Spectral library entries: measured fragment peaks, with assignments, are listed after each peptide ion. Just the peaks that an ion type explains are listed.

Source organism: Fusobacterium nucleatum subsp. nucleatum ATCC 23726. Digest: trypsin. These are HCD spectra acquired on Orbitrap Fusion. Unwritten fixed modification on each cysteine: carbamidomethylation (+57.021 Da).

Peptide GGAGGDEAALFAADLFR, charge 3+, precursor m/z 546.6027
[
143.082;4.7 internal AA
158.092;4.0 a3
175.119;19.4 y1
186.088;7.0 b3
191.119;11.9 internal FA-CO
219.113;10.6 internal FA
230.077;4.5 internal GGD
233.167;7.2 internal LF-CO
258.110;5.2 internal AAD
261.163;4.3 internal LF
300.158;4.1 internal ADL
301.116;4.8 internal AGGD
305.162;10.8 y2-NH3
316.118;6.0 internal DEA
322.187;13.7 y2
371.195;3.6 internal AADL
397.149;7.8 b6-H2O
415.160;6.6 b6
435.273;50.6 y3
526.195;5.3 b7-H2O
544.208;4.5 b7
550.301;48.3 y4
597.231;11.4 b8-H2O
615.243;11.6 b8
621.339;83.5 y5
668.265;22.2 b9-H2O
686.277;28.6 b9
692.374;100.0 y6
781.354;15.6 b10-H2O
799.356;18.2 b10
839.443;74.9 y7
928.428;3.3 b11-H2O
952.526;14.4 y8
1023.573;8.2 y9
]
Confidence: confident, 99%

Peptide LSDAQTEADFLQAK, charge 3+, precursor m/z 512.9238
[
130.086;46.9 y1-NH3
147.112;85.6 y1
173.128;34.2 a2
201.123;40.3 b2
218.150;38.3 y2
316.149;43.4 b3
328.195;36.7 y3-H2O
329.187;57.1 y3-NH3
346.210;40.1 y3
387.187;38.0 b4
459.293;59.2 y4
606.357;72.5 y5
721.389;77.7 y6
792.417;100.0 y7
1022.533;43.4 y9
]
Confidence: confident, 99%